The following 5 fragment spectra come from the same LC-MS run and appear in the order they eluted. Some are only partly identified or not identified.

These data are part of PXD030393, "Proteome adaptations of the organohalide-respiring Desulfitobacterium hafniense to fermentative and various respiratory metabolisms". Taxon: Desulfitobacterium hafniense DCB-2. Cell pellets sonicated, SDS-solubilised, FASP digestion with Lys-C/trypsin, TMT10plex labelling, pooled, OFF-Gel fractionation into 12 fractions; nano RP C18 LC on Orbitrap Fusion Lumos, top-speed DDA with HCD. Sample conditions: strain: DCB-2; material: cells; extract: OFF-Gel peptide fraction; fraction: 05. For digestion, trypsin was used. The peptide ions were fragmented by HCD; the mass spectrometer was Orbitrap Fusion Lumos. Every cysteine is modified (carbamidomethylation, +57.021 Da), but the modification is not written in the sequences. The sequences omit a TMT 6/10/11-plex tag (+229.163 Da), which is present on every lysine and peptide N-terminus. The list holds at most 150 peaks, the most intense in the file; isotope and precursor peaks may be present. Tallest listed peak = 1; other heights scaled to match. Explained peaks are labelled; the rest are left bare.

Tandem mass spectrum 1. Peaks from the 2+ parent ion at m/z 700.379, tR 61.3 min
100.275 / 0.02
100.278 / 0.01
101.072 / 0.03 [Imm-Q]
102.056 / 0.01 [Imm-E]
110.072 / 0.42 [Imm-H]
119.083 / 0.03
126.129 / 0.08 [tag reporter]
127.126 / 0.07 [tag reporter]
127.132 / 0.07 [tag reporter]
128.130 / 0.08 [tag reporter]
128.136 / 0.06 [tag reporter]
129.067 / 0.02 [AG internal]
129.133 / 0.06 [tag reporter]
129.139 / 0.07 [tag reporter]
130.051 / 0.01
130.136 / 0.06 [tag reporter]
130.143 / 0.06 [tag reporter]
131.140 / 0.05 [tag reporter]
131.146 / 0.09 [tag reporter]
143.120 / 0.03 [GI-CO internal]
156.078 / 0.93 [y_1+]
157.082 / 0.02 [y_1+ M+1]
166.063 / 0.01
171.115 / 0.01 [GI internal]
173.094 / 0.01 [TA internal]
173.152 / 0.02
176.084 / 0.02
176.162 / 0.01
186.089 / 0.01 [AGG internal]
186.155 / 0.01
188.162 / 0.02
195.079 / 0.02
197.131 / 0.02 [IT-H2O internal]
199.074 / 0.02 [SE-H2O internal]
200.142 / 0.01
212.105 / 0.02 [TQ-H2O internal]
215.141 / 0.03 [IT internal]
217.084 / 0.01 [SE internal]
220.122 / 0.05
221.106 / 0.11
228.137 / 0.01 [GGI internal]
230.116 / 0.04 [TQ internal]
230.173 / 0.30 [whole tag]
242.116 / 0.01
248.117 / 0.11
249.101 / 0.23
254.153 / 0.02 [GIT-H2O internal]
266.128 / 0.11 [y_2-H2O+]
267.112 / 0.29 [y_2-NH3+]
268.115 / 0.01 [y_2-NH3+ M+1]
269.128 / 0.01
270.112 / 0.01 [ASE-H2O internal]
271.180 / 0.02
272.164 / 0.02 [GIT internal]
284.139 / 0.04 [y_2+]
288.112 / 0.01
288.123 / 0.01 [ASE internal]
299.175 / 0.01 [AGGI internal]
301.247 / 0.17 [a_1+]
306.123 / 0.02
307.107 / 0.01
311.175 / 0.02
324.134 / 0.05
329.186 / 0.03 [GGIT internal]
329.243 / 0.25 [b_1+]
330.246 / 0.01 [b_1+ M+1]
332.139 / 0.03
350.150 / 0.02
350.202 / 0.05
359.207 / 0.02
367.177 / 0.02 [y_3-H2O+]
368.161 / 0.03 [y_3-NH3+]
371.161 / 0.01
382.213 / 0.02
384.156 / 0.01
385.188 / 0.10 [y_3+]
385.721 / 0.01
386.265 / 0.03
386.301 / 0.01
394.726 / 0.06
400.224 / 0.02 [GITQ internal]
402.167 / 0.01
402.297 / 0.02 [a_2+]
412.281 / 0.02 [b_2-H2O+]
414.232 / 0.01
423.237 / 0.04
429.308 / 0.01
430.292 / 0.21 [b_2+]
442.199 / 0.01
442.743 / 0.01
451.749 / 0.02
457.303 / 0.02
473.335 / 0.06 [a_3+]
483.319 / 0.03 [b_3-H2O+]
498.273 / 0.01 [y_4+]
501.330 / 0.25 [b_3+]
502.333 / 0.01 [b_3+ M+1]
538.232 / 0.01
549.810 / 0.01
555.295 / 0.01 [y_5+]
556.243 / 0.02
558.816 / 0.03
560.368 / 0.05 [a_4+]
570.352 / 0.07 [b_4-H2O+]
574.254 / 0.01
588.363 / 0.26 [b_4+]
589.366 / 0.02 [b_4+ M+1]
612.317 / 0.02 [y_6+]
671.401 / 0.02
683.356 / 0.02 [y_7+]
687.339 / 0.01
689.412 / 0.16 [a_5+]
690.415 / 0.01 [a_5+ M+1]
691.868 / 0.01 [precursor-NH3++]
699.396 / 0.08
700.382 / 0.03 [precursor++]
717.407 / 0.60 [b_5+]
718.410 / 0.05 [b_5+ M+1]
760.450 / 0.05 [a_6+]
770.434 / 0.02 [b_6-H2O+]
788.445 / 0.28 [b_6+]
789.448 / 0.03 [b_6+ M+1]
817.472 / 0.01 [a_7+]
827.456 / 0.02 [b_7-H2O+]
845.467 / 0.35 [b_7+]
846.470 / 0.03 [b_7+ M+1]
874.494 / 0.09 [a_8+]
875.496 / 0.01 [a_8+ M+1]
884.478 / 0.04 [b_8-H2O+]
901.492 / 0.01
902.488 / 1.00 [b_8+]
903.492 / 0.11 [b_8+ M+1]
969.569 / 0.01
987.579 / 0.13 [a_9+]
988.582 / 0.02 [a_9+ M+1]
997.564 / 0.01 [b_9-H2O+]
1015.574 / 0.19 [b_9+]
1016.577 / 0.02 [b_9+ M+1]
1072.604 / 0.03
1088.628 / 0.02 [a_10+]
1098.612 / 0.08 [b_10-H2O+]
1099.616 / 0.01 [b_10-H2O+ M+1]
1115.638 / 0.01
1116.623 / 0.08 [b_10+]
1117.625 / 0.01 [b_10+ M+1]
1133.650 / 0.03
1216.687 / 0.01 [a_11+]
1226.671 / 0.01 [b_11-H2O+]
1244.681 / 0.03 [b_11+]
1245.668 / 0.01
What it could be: {"VTASEAGGITQH": "99%"}

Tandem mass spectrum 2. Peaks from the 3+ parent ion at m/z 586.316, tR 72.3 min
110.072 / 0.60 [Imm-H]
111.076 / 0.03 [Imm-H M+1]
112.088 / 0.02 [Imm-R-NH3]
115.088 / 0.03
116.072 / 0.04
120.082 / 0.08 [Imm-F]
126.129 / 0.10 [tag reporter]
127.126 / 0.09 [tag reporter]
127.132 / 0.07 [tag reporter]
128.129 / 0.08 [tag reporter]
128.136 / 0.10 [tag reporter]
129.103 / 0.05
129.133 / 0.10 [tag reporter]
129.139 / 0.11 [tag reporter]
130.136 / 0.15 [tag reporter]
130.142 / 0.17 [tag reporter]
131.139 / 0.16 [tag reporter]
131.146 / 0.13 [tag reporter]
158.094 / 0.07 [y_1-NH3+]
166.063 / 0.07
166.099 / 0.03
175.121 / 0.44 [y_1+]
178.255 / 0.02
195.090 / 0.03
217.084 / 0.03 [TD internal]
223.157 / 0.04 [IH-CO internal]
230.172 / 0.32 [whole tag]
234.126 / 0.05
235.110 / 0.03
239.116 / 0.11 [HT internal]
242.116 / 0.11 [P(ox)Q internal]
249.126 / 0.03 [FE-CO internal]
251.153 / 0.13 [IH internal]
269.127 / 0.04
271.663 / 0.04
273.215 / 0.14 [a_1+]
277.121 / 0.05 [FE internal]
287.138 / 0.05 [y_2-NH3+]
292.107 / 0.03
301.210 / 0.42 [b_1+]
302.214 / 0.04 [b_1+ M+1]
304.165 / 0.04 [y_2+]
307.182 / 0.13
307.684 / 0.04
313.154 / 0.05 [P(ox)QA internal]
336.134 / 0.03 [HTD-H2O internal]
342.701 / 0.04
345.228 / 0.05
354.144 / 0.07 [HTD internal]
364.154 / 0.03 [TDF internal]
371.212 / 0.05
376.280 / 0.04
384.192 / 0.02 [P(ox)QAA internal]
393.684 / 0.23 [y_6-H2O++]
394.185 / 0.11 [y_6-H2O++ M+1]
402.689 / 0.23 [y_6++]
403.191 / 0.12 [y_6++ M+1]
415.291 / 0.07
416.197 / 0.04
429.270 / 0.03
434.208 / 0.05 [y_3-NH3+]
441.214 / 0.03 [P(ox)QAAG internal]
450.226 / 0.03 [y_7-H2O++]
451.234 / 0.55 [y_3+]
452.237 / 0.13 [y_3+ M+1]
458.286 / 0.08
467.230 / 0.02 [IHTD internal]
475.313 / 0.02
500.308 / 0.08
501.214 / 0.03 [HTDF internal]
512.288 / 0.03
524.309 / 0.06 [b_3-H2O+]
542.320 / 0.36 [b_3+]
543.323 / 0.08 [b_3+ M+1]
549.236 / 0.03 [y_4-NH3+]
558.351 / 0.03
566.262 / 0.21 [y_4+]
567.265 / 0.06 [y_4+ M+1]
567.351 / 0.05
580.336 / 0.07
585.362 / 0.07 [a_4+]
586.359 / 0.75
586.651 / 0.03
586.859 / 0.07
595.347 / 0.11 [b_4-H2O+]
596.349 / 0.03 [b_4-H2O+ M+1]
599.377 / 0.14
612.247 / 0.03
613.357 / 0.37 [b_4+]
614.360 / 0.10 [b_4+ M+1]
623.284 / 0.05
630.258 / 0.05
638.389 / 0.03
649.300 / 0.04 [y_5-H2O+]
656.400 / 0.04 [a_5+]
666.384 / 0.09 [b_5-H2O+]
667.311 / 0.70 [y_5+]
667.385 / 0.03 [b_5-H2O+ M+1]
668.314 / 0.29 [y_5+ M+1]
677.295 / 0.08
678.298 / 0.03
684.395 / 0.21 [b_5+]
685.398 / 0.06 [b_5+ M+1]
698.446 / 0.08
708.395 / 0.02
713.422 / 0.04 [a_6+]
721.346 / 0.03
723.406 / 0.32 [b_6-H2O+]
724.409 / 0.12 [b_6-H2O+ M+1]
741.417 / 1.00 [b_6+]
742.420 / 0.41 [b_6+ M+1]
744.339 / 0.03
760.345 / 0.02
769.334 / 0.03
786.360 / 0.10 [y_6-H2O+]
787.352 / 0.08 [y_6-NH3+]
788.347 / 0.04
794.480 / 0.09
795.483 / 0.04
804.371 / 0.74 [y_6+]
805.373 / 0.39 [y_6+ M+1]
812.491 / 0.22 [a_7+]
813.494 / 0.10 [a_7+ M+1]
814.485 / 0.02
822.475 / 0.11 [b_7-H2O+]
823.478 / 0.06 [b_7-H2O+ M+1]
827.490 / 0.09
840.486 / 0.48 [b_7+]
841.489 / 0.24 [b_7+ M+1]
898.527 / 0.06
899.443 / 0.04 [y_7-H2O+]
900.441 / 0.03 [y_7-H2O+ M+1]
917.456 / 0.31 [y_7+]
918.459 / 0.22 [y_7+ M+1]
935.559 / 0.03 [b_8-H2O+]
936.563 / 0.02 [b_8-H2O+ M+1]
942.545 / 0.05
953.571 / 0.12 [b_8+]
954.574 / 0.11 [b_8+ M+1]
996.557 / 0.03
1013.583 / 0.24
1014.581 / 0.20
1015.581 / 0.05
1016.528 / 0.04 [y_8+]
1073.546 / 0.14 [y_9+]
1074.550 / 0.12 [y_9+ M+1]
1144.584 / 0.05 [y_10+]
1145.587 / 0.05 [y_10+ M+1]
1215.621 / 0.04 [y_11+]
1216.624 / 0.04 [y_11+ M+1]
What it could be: {"AP(ox)QAAGVIHTDFER": "75%"}

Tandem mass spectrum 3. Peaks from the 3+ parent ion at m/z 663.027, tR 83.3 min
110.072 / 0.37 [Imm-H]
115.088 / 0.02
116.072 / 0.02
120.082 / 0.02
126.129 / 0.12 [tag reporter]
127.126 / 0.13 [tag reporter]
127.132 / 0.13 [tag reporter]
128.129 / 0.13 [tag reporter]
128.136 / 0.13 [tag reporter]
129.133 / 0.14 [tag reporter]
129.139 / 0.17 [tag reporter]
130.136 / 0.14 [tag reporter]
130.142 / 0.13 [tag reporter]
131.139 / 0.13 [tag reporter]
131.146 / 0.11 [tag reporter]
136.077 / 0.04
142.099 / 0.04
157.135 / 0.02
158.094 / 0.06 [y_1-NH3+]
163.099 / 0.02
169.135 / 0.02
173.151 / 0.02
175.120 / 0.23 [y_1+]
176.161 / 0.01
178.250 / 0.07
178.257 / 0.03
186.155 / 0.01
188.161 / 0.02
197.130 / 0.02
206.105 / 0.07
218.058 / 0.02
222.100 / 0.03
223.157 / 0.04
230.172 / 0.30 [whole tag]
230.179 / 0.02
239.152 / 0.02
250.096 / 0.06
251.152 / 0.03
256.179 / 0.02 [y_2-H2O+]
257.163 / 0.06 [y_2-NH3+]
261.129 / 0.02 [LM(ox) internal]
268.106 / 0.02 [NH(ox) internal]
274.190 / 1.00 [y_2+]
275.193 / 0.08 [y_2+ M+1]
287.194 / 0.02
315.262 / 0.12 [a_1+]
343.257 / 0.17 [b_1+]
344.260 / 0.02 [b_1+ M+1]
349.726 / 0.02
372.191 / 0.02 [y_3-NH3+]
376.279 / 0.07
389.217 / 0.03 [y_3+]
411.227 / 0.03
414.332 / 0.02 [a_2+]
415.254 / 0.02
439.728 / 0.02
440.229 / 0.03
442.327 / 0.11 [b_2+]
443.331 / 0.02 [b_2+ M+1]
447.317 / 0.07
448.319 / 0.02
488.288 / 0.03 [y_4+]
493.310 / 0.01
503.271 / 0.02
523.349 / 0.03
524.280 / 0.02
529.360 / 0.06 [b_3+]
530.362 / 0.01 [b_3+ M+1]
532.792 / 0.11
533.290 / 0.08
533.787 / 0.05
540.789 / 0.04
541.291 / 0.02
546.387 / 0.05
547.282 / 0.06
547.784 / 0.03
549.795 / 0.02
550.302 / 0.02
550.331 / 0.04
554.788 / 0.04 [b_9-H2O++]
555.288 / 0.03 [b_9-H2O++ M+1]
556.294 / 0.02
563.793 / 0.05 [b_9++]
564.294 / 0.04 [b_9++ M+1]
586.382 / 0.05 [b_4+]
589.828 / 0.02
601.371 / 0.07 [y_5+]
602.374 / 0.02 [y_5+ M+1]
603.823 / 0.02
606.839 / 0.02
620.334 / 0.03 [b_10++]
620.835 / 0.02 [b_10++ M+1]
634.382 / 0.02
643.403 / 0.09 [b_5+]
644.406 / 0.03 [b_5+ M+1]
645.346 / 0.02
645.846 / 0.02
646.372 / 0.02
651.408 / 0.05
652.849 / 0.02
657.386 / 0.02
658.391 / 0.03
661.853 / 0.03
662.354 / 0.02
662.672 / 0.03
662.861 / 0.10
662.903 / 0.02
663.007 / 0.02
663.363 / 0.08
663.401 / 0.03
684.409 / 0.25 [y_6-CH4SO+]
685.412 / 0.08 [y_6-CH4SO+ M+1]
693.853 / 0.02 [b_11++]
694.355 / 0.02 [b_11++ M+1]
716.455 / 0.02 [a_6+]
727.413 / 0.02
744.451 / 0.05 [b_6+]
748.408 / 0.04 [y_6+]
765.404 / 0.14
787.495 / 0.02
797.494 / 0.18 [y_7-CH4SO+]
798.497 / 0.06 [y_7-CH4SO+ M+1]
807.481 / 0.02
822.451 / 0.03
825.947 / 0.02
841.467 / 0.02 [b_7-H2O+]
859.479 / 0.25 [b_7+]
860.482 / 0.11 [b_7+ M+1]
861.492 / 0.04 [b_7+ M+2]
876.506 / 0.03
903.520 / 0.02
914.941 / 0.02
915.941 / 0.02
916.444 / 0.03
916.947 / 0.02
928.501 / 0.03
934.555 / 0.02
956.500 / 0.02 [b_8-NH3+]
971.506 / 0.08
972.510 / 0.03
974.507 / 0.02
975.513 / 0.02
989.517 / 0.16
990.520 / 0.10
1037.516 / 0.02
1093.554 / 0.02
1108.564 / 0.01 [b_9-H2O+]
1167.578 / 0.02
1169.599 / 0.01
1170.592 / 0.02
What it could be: {"IVSGGTDNH(ox)LM(ox)LVDVR": "50%"}

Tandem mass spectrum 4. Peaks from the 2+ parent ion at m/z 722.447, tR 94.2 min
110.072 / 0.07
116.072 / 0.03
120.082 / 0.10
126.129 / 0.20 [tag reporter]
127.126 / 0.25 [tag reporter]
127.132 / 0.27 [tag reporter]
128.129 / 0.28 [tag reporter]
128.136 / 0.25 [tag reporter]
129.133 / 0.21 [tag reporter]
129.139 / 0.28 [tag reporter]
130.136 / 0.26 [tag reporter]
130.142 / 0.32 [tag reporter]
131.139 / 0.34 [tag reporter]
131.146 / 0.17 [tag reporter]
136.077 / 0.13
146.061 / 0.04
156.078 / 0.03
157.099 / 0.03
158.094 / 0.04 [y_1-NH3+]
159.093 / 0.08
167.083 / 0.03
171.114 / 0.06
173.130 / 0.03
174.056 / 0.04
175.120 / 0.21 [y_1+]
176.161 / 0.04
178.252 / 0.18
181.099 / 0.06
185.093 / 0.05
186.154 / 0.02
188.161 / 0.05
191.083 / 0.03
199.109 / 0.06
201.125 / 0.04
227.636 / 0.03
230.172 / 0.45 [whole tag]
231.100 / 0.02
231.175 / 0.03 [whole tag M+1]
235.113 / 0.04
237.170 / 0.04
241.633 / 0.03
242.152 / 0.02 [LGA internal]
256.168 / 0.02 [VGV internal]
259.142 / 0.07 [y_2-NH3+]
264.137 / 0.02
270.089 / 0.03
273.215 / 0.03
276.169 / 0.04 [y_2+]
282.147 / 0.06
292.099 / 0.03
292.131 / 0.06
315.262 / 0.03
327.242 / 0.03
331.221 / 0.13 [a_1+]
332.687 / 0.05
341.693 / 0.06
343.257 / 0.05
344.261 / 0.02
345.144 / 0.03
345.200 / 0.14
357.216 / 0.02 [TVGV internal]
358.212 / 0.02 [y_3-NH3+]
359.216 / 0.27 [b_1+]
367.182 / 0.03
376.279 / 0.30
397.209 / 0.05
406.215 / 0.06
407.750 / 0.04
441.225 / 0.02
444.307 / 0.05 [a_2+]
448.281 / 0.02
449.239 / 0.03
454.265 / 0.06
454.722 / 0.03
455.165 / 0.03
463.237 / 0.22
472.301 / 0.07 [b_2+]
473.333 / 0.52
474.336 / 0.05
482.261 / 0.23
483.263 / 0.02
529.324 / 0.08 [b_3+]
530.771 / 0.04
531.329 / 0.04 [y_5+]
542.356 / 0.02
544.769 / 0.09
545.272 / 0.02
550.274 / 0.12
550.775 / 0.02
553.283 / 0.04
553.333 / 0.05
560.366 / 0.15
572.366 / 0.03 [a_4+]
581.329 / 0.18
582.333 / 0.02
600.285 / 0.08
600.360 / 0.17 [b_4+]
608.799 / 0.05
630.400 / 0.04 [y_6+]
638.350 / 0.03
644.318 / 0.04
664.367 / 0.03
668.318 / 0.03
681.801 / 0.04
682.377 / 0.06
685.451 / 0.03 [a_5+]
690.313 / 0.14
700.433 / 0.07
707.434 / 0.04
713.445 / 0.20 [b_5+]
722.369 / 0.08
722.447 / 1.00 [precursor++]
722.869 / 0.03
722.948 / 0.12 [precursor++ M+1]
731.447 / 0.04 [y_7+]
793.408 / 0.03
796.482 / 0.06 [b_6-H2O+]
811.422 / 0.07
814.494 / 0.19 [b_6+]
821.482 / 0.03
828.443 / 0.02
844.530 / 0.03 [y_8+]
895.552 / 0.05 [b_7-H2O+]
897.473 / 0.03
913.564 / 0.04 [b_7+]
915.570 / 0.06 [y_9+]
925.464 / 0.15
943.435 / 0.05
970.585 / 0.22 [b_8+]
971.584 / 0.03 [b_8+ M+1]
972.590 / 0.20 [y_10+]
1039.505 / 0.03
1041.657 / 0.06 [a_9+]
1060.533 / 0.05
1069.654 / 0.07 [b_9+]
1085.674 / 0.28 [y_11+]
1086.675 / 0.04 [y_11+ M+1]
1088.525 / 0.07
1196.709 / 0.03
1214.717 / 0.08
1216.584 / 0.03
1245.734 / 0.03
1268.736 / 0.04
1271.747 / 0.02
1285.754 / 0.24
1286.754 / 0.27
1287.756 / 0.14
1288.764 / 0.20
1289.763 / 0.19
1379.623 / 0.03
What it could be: {"ELGALTVGVVTR": "99%"}

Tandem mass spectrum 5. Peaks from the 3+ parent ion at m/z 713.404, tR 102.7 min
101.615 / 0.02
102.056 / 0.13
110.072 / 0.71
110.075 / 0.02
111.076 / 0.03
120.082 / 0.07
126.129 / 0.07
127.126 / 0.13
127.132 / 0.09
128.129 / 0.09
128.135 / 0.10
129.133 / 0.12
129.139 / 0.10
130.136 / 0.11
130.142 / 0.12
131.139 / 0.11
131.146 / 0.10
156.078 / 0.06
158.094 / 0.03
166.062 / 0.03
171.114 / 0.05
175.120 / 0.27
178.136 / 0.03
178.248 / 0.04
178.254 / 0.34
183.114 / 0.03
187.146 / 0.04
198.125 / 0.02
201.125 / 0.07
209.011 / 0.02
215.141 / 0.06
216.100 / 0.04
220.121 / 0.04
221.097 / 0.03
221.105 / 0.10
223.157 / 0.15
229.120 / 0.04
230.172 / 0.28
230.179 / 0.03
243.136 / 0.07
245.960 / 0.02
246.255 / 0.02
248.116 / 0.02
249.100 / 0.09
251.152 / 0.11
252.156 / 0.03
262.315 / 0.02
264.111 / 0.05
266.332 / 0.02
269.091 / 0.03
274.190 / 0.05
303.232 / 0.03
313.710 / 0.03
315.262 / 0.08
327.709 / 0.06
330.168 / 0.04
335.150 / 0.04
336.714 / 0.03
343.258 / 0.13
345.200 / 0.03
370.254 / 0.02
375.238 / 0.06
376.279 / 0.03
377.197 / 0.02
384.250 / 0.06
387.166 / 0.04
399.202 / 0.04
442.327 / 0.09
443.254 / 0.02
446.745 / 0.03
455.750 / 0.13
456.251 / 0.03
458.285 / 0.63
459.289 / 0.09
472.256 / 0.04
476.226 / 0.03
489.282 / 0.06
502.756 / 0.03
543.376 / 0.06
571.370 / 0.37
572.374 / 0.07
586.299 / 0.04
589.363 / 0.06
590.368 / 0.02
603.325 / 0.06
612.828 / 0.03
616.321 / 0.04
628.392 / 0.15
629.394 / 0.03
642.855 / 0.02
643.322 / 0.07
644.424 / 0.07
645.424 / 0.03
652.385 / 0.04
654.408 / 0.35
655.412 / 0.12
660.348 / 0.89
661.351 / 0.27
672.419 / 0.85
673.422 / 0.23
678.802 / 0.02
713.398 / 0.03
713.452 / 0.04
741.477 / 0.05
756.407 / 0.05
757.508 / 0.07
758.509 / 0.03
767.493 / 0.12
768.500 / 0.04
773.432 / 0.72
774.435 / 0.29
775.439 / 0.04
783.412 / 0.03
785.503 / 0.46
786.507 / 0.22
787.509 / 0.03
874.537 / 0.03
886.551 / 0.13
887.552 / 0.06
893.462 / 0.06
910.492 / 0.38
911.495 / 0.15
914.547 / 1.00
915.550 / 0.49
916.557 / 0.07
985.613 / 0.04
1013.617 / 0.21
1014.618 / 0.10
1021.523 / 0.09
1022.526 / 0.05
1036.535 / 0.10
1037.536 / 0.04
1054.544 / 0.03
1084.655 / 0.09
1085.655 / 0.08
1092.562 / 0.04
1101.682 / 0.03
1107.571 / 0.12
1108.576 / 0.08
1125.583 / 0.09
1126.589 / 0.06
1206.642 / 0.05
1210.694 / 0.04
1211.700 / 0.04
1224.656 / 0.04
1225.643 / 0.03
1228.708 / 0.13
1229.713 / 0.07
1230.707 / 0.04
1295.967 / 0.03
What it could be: no confident match